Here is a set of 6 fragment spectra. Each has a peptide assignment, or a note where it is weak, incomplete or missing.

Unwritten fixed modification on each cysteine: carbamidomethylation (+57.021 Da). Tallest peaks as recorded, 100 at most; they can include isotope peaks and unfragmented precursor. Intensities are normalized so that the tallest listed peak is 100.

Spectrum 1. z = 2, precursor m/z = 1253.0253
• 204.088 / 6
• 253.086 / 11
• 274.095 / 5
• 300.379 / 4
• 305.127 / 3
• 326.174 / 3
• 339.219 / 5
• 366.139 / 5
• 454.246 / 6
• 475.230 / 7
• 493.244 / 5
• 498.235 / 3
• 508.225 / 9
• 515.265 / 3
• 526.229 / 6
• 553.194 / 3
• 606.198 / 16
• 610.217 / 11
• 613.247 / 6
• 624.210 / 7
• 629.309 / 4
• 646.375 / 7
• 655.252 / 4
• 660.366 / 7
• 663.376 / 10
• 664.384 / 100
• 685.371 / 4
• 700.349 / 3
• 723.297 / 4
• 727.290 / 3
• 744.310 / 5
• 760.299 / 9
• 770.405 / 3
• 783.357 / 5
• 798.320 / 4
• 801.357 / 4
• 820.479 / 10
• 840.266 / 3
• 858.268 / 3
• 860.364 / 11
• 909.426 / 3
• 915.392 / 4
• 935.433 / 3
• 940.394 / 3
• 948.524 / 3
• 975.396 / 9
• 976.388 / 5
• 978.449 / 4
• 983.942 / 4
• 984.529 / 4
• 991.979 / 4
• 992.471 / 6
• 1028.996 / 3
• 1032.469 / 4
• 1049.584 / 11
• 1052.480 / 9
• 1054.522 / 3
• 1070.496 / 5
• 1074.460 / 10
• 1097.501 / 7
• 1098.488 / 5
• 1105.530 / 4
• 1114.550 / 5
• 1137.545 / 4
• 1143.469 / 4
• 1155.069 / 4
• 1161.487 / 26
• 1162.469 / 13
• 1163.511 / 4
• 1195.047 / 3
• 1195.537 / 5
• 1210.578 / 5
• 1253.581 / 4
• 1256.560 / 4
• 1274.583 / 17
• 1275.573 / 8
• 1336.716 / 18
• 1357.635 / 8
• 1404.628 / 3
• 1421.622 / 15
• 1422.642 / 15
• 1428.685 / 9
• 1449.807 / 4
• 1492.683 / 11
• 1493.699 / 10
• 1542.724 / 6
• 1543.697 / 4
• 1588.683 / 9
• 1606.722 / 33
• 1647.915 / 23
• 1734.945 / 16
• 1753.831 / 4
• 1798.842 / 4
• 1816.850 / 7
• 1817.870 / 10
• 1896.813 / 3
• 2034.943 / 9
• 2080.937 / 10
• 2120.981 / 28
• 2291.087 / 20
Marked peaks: 1606.722 [y16]; 1161.487 [y12]; 1274.583 [y13]; 1421.622 [y14]; 1492.683 [y15]; 253.086 [y2]; 860.364 [y9]; 610.217 [y7]; 1493.699 [y15 13C]; 2080.937 [y20]; 1074.460 [y11]; 975.396 [y10]; 1428.685 [y15-CH4SO]; 1588.683 [y16-H2O]; 1816.850 [y18]; 1542.724 [y16-CH4SO]; 1210.578 [y13-CH4SO]; 1256.560 [y13-H2O]; 723.297 [y8]; 1798.842 [y18-H2O]; 915.392 [b9-H3PO4]; 801.357 [b8-H3PO4]; 1143.469 [y12-H2O]; 991.979 [y20-H3PO4 2+]; 553.194 [y6]
First choice: GISS(+79.97)PS(+79.97)PINAFLSVDHLGGGGESM(+15.99) (0.70); alternatively GIS(+79.97)SPS(+79.97)PINAFLSVDHLGGGGESM(+15.99) (0.20)
The site of the modification is ambiguous.
From protein: Trinucleotide repeat-containing gene 6A protein (TNRC6A, Q8NDV7); Position in protein: 1939-1962

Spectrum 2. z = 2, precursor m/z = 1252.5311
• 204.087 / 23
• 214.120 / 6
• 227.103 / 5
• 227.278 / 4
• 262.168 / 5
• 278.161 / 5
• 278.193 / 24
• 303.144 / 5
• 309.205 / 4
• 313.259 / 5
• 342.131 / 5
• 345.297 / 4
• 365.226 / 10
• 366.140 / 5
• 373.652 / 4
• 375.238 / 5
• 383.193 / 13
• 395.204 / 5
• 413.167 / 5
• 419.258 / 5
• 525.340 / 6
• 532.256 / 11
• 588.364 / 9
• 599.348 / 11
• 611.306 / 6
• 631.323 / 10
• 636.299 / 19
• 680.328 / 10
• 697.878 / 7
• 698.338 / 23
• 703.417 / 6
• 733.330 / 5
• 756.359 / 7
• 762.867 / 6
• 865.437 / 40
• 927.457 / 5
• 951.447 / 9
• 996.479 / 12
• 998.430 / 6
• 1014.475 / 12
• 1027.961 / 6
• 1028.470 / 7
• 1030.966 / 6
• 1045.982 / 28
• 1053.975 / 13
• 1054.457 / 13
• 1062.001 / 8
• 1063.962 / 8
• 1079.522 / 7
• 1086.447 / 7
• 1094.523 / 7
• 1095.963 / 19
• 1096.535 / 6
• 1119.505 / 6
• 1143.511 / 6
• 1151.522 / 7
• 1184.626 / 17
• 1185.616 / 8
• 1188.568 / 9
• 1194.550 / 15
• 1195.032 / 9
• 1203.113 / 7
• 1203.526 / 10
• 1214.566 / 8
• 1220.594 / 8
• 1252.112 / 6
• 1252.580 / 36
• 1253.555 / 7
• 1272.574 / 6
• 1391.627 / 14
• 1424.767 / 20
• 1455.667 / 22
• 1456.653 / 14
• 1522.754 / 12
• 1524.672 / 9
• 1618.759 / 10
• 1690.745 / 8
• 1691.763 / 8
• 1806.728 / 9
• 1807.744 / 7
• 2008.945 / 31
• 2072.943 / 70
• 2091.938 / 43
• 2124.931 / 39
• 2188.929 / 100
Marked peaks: 2188.929 [y19]; 865.437 [y7]; 2124.931 [y19-CH4SO]; 1045.982 [y19-H3PO4 2+]; 698.338 [b7]; 1455.667 [y12]; 383.193 [internal PPTS]; 996.479 [y8]; 532.256 [y4]; 631.323 [y5]; 680.328 [b7-H2O]; 1524.672 [y13-H3PO4]; 951.447 [b10-H3PO4]; 1806.728 [y15]; 1807.744 [y15 13C]; 1086.447 [y19-NH3 2+]; 611.306 [b6]; 1143.511 [y9]; 303.144 [y2]
First choice: LSDPPTSPSS(+79.97)PSQM(+15.99)MPHVQTHF (0.90); alternatively LSDPPTSPS(+79.97)SPSQM(+15.99)MPHVQTHF (0.05)
The site of the modification is ambiguous.
Molecular formula: C104H159N28O38PS2; Calculated monoisotopic mass: 2503.0549 Da; From protein: Myotubularin (MTM1, Q13496); Position in protein: 582-603

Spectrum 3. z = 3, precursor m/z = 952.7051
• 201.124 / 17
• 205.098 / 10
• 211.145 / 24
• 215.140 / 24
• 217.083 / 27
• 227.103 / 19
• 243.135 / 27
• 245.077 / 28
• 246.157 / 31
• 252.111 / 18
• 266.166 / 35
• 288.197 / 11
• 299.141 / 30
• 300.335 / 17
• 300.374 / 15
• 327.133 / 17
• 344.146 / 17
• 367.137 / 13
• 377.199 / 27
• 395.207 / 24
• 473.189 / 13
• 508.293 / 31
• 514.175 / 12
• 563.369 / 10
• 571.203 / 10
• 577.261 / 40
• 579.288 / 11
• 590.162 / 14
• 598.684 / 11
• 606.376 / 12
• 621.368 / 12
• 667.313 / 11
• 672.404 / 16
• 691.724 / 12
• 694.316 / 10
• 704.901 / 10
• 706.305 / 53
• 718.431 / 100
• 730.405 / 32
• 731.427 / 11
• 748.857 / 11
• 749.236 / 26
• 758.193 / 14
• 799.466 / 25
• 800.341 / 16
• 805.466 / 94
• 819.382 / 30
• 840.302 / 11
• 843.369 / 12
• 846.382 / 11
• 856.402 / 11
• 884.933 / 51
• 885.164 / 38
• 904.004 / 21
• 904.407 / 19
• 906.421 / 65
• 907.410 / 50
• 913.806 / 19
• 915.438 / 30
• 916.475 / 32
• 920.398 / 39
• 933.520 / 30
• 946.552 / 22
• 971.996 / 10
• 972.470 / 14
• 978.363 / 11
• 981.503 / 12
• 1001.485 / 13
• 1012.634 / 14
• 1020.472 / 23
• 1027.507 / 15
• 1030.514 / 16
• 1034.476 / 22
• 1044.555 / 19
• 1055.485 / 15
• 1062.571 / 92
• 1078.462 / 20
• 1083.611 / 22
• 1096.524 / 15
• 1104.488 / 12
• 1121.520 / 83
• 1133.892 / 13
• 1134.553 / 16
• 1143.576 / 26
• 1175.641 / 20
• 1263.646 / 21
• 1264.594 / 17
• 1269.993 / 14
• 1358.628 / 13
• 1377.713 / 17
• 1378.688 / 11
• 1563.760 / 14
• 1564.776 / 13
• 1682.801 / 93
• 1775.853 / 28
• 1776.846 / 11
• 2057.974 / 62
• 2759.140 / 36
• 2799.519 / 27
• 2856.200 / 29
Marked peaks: 1121.520 [y10]; 906.421 [y8]; 706.305 [y6]; 577.261 [y5]; 246.157 [y2]; 299.141 [a2]; 819.382 [y7]; 1034.476 [y9]; 327.133 [b2]; 1104.488 [y10-NH3]; 571.203 [b4]
First choice: YYEDLDEVS(+79.97)STS(+79.97)SVSQSLESEDAR (0.20); alternatively YYEDLDEVS(+79.97)S(+79.97)TSSVSQSLESEDAR (0.15); alternatively YYEDLDEVSS(+79.97)TS(+79.97)SVSQSLESEDAR (0.10); alternatively YYEDLDEVS(+79.97)ST(+79.97)SSVSQSLESEDAR (0.10); alternatively something unlisted (0.45)
The site of the modification is ambiguous.

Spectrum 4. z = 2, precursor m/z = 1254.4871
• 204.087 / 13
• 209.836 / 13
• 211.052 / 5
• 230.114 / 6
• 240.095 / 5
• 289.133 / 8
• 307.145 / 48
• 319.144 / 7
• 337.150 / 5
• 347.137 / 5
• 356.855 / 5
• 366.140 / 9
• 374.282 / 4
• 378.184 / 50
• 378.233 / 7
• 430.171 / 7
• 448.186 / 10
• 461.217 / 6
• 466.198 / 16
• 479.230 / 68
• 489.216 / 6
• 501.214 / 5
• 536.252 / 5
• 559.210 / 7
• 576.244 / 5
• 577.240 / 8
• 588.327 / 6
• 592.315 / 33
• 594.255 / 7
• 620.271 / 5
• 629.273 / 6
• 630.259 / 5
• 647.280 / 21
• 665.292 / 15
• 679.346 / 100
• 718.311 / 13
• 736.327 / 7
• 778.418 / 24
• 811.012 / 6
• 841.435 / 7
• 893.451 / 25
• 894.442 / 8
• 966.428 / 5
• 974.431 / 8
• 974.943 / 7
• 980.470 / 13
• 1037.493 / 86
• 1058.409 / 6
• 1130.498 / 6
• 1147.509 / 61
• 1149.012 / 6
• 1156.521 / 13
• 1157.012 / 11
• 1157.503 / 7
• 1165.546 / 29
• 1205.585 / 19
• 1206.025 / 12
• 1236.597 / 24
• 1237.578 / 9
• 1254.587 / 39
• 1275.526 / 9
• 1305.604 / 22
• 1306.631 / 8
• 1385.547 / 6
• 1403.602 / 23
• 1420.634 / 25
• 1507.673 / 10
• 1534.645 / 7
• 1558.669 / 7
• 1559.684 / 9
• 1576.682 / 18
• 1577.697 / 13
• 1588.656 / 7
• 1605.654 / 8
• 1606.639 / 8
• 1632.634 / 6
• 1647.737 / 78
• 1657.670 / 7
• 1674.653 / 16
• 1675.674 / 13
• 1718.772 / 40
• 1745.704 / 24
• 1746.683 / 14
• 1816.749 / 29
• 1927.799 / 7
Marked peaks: 679.346 [y6]; 1037.493 [y10]; 479.230 [y4]; 378.184 [y3]; 307.145 [y2]; 592.315 [y5]; 1816.749 [y18-H3PO4]; 1165.546 [y11]; 893.451 [y8]; 1420.634 [y14-H3PO4]; 778.418 [y7]; 1745.704 [y17-H3PO4]; 1236.597 [y12]; 1403.602 [y13]; 1305.604 [y13-H3PO4]; 647.280 [b7-H2O]; 466.198 [b5]; 1674.653 [y16-H3PO4]; 665.292 [b7]; 718.311 [b8-H2O]; 980.470 [y9]; 448.186 [b5-H2O]; 1507.673 [y15-H3PO4]; 1605.654 [y15]; 289.133 [y2-H2O]; 594.255 [b6]; 736.327 [b8]; 461.217 [y4-H2O]; 230.114 [internal TQ]; 576.244 [b6-H2O]; 347.137 [b4-H2O]
First choice: GGSYTQAAS(+79.97)SDS(+79.97)AQGSDVSLTACK (0.95)
Molecular formula: C93H152N28O47P2S; Calculated monoisotopic mass: 2506.9561 Da; From protein: HLA class I histocompatibility antigen, A alpha chain (HLA-A, P04439); Position in protein: 341-364

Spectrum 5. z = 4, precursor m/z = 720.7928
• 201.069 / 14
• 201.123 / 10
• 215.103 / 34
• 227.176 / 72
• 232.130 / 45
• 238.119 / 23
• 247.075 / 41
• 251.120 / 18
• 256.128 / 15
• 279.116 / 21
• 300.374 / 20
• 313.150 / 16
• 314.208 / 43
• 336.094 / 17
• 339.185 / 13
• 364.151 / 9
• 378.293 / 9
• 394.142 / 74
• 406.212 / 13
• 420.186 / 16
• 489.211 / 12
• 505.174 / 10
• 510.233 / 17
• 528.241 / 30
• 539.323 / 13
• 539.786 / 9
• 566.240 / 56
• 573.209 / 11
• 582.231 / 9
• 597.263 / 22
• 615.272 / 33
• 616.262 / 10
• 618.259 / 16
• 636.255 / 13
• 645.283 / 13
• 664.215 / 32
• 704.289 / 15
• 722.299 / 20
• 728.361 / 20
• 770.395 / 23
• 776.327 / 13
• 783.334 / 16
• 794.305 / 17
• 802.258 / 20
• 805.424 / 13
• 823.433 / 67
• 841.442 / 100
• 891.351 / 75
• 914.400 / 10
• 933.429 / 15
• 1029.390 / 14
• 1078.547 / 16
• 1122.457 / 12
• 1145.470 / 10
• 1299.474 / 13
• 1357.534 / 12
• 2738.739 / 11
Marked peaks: 841.442 [b10]; 394.142 [internal FMD]; 227.176 [b2]; 823.433 [b10-H2O]; 232.130 [y2]; 314.208 [b3]; 215.103 [y2-NH3]; 664.215 [internal PAS(+79.97)PAC]; 238.119 [internal SPA-H2O]; 336.094 [internal PAS(+79.97)]; 1078.547 [b13-H3PO4]; 313.150 [internal SPAG]; 256.128 [internal SPA]; 539.323 [b6]
First choice: LLSPAGSSGAPAS(+79.97)PACSSPPSS(+79.97)EFMDVN (0.30); alternatively LLSPAGSSGAPAS(+79.97)PACSS(+79.97)PPSSEFMDVN (0.25); alternatively LLSPAGSSGAPAS(+79.97)PACSSPPS(+79.97)SEFMDVN (0.15); alternatively LLSPAGSSGAPAS(+79.97)PACS(+79.97)SPPSSEFMDVN (0.05); alternatively something unlisted (0.25)
The site of the modification is ambiguous.

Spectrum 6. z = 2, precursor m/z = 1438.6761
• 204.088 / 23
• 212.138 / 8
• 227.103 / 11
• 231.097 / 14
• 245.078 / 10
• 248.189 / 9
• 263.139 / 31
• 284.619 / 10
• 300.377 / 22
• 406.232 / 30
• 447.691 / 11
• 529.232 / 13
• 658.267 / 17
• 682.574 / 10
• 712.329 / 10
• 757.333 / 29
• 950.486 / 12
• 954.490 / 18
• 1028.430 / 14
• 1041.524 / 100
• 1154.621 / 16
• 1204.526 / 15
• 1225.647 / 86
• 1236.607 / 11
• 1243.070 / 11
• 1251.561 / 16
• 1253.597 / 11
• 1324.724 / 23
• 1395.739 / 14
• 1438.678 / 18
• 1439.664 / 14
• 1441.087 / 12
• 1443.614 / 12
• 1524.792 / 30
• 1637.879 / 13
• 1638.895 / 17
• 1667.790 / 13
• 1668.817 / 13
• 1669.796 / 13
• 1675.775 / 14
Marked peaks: 1041.524 [y10]; 1225.647 [y12]; 1524.792 [y15]; 406.232 [y4]; 757.333 [b7]; 1324.724 [y13]; 1438.678 [parent 2+]; 954.490 [y9]; 658.267 [b6]; 1638.895 [y16 13C]; 1154.621 [y11]; 1395.739 [y14]; 1028.430 [b10-H3PO4]; 1637.879 [y16]; 529.232 [b5]
First choice: NADDLEVSS(+79.97)DIIEAVAISSNSFITTGK (0.55); alternatively NADDLEVS(+79.97)SDIIEAVAISSNSFITTGK (0.45)
The site of the modification is ambiguous.
From protein: Lipopolysaccharide-responsive and beige-like anchor protein (LRBA, P50851); Position in protein: 1044-1070

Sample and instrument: The sample under study is from Homo sapiens. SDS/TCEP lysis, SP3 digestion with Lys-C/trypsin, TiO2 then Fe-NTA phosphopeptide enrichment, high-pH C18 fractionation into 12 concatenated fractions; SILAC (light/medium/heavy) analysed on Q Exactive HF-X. Proteins were cut into peptides with trypsin. The mass spectrometer used for acquisition was Q Exactive HF-X. Processing: isotope clusters collapsed and converted to charge 1; other peaks left as measured.